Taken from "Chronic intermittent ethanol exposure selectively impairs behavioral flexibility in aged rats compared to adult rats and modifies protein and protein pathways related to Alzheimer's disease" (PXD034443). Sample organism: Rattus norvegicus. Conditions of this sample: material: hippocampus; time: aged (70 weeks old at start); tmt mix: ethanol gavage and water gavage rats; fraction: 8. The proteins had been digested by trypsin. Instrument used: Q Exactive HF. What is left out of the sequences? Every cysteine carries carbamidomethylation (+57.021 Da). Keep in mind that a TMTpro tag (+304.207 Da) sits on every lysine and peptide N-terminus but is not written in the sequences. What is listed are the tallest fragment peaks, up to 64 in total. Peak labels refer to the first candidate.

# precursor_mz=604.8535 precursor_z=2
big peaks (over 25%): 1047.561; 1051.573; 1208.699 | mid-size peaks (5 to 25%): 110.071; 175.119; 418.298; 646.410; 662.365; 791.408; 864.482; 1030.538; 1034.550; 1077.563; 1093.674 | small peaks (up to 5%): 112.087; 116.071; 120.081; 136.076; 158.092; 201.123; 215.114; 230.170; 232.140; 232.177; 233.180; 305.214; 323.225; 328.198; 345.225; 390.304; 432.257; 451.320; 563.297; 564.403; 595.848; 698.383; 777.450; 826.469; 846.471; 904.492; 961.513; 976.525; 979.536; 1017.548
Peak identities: [(175.12, "y1"), (232.14, "y2"), (345.23, "y3"), (432.26, "y4"), (563.30, "y5"), (662.37, "y6"), (791.41, "y7"), (418.30, "b1"), (646.41, "b3"), (777.45, "b4"), (864.48, "b5"), (158.09, "y1-NH3"), (215.11, "y2-NH3"), (328.20, "y3-NH3"), (846.47, "b5-H2O"), (390.30, "a1"), (595.85, "parent-H2O^2"), (1208.70, "parent"), (112.09, "imm(R-NH3)"), (305.21, "cleaved tag")]
Top candidate: IEVMSLGR
Confidence: 0.99
Lower-ranked matches: none close
Molecular formula: C46[13C]7H94N12[15N]2O15S
Calculated mass: 1207.6919 Da
Error: +0.4 ppm
Share of listed intensity explained: 36%
Precursor neutral mass: 1207.692 Da
Residues whose order the peaks leave open: none